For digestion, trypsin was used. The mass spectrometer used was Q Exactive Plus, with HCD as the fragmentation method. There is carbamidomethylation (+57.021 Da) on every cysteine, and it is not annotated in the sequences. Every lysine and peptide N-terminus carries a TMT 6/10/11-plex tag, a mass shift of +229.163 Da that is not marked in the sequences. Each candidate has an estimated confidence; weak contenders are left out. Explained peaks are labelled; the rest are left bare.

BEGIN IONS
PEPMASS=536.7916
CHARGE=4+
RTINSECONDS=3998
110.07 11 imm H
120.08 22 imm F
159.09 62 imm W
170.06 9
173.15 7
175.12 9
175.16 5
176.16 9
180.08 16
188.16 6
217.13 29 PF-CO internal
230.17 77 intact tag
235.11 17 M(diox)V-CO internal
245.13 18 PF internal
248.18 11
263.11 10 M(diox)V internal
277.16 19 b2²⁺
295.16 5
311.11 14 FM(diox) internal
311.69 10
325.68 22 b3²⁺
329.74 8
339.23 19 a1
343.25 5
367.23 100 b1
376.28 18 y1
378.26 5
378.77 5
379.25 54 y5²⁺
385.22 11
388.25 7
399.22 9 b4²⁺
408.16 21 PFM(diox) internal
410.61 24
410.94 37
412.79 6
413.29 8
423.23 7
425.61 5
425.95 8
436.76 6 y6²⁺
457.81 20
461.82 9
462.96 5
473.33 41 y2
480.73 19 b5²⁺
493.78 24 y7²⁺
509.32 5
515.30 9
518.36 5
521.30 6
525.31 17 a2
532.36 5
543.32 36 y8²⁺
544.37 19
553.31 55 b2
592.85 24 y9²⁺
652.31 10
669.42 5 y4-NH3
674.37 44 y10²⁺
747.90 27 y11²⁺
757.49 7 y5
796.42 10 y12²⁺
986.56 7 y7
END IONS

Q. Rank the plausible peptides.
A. HWPFM(diox)VVNDAGRPK (probable)

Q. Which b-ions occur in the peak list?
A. b1, b2, b3, b4 and b5.

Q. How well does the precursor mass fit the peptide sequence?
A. Taking 536.7923 as the calculated m/z, the error equals -1.4 ppm.

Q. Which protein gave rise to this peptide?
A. Heat shock cognate 71 kDa protein (Hspa8, P63017), residues 89 to 102.

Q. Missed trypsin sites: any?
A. The peptide contains none.